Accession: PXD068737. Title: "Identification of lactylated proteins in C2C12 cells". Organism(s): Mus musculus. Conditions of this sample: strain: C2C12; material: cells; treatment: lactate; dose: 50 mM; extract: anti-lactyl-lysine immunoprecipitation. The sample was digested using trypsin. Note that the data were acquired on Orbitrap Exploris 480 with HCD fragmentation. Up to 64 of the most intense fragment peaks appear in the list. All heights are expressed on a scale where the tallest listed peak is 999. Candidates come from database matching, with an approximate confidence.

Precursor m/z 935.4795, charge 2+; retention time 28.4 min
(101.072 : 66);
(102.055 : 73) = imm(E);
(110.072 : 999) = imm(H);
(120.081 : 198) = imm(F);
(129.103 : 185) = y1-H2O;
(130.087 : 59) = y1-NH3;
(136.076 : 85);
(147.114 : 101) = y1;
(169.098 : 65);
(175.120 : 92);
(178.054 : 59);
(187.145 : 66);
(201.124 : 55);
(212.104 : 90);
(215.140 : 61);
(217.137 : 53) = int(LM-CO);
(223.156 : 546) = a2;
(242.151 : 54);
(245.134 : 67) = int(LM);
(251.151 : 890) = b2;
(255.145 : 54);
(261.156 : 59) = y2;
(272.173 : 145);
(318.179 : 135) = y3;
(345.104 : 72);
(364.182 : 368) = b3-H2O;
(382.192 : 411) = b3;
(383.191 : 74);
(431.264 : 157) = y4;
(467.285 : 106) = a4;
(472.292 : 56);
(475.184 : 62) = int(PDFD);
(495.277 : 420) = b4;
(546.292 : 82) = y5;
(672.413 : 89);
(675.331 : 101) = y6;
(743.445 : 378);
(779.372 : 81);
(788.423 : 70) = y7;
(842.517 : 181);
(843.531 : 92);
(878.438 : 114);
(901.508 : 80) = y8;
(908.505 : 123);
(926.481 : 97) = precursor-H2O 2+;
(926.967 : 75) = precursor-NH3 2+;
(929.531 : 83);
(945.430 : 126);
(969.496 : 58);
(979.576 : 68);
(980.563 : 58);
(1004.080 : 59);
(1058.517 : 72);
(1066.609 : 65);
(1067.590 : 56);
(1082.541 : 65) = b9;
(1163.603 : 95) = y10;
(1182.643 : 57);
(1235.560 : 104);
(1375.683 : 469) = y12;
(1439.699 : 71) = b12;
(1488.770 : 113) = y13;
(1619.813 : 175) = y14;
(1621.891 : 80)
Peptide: HLMLPDFDLLEDIGNK
Confidence: near certain
PTMs: none
Calculated mass: 1868.9342 Da
Intensity explained: 68%
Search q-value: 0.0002
Residues the ladder does not order: H1-L2, P5-D6, F7-D8